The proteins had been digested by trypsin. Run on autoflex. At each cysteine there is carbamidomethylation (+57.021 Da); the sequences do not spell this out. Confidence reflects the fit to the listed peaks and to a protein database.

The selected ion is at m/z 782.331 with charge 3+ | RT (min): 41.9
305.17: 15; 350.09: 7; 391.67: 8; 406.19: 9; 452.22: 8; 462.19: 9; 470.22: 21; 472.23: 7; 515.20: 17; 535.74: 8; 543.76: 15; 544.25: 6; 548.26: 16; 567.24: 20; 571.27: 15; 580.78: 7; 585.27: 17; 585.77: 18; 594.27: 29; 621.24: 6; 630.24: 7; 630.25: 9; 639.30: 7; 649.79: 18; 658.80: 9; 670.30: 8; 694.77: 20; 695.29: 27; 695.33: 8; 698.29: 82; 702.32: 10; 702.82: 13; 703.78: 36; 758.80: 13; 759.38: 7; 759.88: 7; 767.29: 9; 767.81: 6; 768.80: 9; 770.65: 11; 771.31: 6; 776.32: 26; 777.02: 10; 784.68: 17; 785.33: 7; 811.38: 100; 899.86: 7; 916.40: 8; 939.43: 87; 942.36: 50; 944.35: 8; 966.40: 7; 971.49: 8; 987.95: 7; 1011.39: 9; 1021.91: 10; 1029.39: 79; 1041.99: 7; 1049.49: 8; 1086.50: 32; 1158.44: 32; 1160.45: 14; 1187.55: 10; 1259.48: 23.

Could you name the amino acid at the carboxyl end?
The residue is lysine (K).

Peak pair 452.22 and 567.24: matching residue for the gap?
Difference 115.02, in line with aspartate (D) (residue mass 115.03).

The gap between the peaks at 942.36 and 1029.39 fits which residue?
The two peaks differ by 87.03; this matches serine (S), residue mass 87.03.

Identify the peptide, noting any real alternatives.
{"SHNLDMIQFTESCSM[+15.9949]DQSAK": "99%"}

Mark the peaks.
811.38 = b7; 939.43 = b8; 698.29 = b6; 1029.39 = y9; 942.36 = y8; 703.78 = y12²⁺; 1158.44 = y10; 1086.50 = b9; 594.27 = b10²⁺; 695.29 = y6; 776.32 = precursor-H2O³⁺; 1259.48 = y11; 470.22 = b8²⁺; 694.77 = y12-H2O²⁺; 567.24 = b5; 649.79 = b11-H2O²⁺; 585.77 = b10-NH3²⁺; 515.20 = y9²⁺; 585.27 = b10-H2O²⁺; 548.26 = y5; 543.76 = b9²⁺; 702.82 = b12²⁺ M+1; 758.80 = y13-H2O²⁺; 702.32 = b12²⁺; 1187.55 = b10; 630.25 = y11²⁺; 658.80 = b11²⁺; 406.19 = b7²⁺; 1011.39 = y9-H2O; 391.67 = y7²⁺; 452.22 = b4; 670.30 = a6; 621.24 = y11-H2O²⁺; 767.81 = y13²⁺

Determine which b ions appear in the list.
b4, b5, b6, b7, b8, b9, b10, b11 and b12.

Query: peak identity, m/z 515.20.
At m/z 515.20: y9²⁺, corresponding to the last 9 residues (SCSMDQSAK), charge 2+.

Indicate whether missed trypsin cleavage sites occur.
The peptide contains none.

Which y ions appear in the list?
y5, y6, y7, y8, y9, y10, y11, y12 and y13.